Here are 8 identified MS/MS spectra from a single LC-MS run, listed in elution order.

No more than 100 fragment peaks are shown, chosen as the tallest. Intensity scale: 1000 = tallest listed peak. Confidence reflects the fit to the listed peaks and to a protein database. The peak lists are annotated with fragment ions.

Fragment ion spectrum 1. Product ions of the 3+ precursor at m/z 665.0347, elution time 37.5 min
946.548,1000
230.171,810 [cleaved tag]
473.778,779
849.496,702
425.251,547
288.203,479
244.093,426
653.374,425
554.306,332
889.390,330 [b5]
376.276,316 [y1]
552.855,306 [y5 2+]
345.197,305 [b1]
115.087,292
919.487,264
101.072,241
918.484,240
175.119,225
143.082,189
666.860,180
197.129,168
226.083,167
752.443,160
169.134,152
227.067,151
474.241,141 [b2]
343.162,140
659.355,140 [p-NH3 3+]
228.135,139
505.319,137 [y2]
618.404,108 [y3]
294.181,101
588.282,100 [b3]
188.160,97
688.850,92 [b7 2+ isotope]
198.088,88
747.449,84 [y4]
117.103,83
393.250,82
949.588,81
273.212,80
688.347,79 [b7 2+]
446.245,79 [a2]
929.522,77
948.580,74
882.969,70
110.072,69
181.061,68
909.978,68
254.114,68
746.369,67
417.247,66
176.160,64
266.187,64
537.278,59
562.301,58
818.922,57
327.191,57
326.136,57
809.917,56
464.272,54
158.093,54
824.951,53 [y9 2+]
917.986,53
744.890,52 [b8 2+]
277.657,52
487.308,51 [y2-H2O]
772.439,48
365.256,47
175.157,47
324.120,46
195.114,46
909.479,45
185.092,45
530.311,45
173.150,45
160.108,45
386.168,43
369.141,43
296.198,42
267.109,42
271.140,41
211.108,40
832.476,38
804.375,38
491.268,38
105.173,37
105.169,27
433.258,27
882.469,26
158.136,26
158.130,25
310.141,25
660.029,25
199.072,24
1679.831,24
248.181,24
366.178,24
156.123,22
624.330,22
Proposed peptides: {"[+229.1629]-DENWDK[+229.1629]EIEK[+229.1629]": 0.99}
Calculated monoisotopic mass: 1992.0773 Da | Bonds covered: 8 of 9 | Precursor neutral mass: 1992.082 Da

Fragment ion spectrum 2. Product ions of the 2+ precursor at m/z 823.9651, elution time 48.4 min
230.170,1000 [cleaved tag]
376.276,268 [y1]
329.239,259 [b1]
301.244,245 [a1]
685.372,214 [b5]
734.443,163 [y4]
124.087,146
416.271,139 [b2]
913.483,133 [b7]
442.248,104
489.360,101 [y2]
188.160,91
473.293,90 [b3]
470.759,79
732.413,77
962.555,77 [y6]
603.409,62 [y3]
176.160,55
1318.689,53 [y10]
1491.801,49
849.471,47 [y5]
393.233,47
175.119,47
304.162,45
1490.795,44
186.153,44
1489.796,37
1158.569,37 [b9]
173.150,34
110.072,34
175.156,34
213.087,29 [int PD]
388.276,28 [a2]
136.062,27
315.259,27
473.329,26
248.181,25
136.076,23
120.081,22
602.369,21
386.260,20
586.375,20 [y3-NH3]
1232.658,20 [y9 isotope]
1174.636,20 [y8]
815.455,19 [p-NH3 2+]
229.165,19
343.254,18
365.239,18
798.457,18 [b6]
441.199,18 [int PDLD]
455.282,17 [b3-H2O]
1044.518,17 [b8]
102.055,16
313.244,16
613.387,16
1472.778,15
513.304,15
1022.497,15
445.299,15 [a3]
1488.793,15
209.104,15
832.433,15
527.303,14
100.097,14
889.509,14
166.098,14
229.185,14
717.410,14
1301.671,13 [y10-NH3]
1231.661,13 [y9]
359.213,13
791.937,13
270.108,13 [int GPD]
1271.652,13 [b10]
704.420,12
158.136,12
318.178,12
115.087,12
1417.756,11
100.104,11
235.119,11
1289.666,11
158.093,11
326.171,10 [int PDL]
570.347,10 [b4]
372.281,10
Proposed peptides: {"[+229.1629]-VSGPDLDMNLK[+229.1629]": 0.99}
Calculated monoisotopic mass: 1645.9115 Da | Bonds covered: 10 of 10 | Precursor neutral mass: 1645.916 Da

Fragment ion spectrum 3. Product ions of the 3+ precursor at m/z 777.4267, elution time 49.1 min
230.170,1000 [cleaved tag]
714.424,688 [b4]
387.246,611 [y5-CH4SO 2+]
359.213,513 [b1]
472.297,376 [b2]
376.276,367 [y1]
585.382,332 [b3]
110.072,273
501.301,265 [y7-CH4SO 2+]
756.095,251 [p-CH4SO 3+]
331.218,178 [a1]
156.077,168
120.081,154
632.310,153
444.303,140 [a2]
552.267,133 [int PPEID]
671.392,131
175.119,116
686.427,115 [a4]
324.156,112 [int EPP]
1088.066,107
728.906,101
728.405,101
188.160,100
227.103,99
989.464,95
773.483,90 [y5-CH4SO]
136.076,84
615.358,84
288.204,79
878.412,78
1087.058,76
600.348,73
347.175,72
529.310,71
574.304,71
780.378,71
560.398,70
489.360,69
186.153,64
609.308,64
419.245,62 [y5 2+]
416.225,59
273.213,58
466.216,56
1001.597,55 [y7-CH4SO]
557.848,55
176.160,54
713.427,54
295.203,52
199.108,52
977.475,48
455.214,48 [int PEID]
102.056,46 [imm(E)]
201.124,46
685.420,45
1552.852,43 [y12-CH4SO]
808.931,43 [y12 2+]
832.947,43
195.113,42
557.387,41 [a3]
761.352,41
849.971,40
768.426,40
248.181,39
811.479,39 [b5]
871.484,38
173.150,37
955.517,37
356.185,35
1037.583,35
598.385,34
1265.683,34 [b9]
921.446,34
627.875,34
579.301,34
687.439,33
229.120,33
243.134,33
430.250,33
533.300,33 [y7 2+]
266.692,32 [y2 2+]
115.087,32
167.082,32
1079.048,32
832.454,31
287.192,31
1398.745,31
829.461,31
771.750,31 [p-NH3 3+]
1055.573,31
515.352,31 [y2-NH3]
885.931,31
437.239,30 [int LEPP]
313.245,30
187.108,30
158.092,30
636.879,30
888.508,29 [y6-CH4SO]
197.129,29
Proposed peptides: {"[+229.1629]-EILEPPEIDLDASM[+15.9949]RK[+229.1629]": 0.99}
Calculated monoisotopic mass: 2329.2605 Da | Bonds covered: 9 of 15 | Precursor neutral mass: 2329.258 Da

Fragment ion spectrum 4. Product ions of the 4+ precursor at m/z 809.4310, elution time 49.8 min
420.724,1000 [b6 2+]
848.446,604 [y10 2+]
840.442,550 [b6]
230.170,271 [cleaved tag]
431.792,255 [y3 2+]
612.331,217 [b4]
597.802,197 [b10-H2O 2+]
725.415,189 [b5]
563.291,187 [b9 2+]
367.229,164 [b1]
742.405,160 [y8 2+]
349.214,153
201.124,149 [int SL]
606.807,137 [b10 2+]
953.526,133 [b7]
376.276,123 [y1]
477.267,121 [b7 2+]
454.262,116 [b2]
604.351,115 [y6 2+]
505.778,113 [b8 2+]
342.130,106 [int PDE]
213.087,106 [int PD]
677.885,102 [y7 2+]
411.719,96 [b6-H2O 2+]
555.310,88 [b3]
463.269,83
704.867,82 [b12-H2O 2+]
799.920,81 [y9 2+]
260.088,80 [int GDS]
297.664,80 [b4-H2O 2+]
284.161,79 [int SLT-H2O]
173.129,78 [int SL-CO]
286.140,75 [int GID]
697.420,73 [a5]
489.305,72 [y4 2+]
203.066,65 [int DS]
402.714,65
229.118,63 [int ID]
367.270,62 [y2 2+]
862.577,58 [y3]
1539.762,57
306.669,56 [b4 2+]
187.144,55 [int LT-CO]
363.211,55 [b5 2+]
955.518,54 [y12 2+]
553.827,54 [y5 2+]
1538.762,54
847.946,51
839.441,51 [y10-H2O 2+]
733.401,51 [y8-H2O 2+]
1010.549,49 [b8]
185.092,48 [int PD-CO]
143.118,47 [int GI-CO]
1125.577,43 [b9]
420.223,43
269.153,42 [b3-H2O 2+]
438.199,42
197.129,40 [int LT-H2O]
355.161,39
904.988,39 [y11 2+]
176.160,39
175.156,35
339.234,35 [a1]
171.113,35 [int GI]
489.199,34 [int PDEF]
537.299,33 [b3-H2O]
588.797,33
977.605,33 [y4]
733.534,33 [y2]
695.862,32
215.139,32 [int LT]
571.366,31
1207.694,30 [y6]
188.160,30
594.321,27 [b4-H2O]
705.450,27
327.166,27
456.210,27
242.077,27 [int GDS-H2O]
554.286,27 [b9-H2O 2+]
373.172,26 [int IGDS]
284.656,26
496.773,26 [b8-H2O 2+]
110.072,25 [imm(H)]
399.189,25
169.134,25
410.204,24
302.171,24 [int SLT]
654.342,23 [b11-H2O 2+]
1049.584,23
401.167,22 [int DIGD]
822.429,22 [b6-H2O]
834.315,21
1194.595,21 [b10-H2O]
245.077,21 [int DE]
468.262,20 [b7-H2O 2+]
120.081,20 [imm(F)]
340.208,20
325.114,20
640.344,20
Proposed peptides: {"[+229.1629]-HSTGIDIGDSLTIPDEFTEDEK[+229.1629]K[+229.1629]": 0.99}
Calculated monoisotopic mass: 3233.6912 Da | Bonds covered: 22 of 22 | Precursor neutral mass: 3233.695 Da

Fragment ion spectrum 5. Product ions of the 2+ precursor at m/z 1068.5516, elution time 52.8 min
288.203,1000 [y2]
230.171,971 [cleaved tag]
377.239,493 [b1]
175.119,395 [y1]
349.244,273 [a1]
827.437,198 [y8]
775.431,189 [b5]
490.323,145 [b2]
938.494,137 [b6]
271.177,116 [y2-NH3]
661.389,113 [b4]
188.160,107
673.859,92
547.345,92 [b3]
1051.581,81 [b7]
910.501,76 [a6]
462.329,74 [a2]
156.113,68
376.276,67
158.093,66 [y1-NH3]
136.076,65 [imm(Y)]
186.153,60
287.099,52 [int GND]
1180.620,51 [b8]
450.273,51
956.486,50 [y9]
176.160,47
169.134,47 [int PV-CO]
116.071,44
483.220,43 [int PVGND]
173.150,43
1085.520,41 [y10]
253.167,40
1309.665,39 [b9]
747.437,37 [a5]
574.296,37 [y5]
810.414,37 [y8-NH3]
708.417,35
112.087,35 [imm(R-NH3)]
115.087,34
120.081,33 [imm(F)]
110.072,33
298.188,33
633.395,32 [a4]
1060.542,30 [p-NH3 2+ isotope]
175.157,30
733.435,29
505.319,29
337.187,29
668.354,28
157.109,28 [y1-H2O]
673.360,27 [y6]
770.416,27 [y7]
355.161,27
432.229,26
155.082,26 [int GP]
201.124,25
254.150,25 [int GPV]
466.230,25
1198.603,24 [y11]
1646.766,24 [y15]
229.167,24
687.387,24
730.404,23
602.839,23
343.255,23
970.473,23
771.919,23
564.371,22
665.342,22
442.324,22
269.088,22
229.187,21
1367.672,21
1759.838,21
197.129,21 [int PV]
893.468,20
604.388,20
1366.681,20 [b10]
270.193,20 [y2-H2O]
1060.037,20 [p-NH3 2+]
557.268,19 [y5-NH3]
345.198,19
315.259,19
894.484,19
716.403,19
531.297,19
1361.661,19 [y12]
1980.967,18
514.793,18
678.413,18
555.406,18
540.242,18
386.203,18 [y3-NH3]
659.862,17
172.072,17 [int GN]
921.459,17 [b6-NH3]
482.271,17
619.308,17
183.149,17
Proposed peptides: {"[+229.1629]-FLGNNYLEEGPVGNDIR": 0.99}
Calculated monoisotopic mass: 2135.0850 Da | Bonds covered: 14 of 16 | Precursor neutral mass: 2135.089 Da

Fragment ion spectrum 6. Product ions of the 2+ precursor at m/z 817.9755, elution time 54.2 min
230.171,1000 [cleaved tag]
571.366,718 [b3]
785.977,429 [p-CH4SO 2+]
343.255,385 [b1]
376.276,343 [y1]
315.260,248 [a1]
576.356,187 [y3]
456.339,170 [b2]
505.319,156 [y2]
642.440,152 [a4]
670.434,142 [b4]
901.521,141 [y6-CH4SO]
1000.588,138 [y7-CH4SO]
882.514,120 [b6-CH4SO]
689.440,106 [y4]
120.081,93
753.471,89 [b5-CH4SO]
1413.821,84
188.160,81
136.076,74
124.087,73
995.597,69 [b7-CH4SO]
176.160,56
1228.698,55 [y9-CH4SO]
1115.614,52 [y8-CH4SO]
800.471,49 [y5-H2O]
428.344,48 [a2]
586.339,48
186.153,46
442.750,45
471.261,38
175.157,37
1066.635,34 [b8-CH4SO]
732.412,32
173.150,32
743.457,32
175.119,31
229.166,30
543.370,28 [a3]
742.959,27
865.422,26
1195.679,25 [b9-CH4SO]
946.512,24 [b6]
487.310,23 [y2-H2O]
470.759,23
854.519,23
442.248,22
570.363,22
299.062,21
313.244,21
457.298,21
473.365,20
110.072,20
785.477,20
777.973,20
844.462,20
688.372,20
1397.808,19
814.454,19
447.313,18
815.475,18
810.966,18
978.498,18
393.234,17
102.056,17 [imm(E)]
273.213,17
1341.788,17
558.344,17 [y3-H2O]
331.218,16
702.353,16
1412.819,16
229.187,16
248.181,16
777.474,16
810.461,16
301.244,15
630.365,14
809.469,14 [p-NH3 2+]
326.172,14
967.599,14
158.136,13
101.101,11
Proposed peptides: {"[+229.1629]-LLDVM[+15.9949]ELAEK[+229.1629]": 0.99}
Calculated monoisotopic mass: 1633.9366 Da | Bonds covered: 8 of 9 | Precursor neutral mass: 1633.936 Da

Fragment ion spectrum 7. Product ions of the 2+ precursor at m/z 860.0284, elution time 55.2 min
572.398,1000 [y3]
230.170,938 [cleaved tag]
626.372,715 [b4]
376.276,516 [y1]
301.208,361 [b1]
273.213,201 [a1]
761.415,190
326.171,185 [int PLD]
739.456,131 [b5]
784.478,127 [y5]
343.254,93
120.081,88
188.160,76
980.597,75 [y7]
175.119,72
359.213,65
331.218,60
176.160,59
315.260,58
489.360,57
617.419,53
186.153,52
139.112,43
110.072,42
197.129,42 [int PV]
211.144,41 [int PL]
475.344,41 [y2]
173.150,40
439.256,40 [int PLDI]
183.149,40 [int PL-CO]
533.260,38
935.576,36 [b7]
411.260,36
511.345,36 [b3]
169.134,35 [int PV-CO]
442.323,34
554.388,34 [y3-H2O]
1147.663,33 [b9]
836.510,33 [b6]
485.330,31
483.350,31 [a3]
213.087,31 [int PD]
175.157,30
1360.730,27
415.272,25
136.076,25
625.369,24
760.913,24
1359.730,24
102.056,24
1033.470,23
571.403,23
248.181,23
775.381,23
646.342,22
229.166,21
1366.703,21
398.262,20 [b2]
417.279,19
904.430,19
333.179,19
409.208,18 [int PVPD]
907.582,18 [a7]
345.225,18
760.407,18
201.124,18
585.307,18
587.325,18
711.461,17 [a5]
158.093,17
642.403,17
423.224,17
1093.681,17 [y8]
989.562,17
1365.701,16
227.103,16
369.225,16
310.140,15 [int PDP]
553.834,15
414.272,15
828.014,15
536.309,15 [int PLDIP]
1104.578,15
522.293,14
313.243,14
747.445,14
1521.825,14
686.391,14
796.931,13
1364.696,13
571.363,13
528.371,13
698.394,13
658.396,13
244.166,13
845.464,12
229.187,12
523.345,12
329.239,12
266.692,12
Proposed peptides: {"[+229.1629]-APLDIPVPDPVK[+229.1629]": 0.99}
Calculated monoisotopic mass: 1718.0384 Da | Bonds covered: 10 of 11 | Precursor neutral mass: 1718.042 Da
Likely also present: [+229.1629]-EPELFQTVAEGLR/2 at m/z 859.47, with y1 175.119, y3 345.225, b3 585.307, b4 698.394, b5 845.464, y12 1359.730

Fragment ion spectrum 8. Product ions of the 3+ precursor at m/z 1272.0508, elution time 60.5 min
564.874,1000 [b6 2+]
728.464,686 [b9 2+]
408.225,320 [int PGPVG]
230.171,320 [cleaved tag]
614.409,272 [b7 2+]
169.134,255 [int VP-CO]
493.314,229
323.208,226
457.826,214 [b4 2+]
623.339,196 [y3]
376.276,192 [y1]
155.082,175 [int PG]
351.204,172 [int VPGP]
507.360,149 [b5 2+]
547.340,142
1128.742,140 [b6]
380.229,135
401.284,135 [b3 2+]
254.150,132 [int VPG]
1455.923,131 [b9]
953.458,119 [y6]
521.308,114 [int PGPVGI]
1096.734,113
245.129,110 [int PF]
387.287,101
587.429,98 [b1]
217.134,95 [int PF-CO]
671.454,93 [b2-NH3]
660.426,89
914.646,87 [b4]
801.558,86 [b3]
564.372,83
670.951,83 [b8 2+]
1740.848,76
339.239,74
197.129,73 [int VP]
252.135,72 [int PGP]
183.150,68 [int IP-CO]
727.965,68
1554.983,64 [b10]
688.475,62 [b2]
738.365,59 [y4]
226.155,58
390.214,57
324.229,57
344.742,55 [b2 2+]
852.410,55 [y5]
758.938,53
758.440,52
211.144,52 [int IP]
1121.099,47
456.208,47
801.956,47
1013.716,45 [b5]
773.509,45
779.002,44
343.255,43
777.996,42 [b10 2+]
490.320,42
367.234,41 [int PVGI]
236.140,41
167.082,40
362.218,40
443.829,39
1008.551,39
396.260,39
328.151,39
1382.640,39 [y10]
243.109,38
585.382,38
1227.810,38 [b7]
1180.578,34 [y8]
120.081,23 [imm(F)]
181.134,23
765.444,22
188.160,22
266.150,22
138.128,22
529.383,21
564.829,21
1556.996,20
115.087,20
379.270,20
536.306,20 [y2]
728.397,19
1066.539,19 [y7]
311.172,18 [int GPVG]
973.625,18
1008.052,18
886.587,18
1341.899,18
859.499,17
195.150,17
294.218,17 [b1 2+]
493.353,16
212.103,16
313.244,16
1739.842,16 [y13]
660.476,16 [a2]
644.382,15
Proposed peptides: {"[+229.1629]-K[+229.1629]TIIVDVLDVPGPVGIPFLSDNLTNDSC[+57.0215]K[+229.1629]": 0.99}
Calculated monoisotopic mass: 3813.1206 Da | Bonds covered: 20 of 28 | Precursor neutral mass: 3813.131 Da

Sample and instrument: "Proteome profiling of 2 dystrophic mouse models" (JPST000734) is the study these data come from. Organism(s): Mus musculus. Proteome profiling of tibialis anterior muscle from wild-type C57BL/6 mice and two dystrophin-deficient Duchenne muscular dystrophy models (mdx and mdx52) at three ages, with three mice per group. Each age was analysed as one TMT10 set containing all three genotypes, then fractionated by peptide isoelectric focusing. Recorded for this sample: strain: C57BL/6 background; material: tibialis anterior muscle; health: mixed: healthy and Duchenne muscular dystrophy models; multiplexed genotypes: wild type, mdx, mdx52 (3 mice each); fraction: IEF fraction 29. Peptides were produced with trypsin as the protease. The mass spectrometer used was Q Exactive, with HCD as the fragmentation method.